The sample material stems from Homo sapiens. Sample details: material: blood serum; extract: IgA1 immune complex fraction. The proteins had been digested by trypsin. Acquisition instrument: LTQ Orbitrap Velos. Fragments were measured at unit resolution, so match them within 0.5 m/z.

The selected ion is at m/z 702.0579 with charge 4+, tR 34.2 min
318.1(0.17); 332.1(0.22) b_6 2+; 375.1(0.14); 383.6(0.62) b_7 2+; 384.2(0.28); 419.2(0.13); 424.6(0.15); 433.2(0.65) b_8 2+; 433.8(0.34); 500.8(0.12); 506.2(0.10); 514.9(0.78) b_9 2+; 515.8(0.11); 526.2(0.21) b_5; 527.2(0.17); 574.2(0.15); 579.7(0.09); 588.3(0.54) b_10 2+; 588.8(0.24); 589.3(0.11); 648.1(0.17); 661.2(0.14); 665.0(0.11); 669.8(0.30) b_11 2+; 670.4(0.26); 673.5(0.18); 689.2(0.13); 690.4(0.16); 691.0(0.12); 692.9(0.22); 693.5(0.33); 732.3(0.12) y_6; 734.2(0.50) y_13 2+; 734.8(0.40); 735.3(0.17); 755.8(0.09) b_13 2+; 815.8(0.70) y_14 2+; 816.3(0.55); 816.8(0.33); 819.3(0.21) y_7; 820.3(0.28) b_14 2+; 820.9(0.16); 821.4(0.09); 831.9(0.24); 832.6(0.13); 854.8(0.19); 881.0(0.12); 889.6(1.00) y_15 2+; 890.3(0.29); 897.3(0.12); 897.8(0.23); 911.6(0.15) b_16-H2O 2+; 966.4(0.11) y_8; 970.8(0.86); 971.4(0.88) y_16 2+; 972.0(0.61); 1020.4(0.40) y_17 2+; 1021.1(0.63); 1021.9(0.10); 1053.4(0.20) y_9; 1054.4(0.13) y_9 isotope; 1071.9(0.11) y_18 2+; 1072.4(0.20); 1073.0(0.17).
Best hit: SRPANHCVYFYGDEISFSCHETSR
Probability: 0.99
Close rivals: none in contention
Modified residues: none
Chemical formula: C121H173N35O39S2
Explained intensity: 46%
Bonds covered: 13 of 23
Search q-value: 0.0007
Species: Homo sapiens
Order taken from the database: S1-N5, G12-D13, C19-R24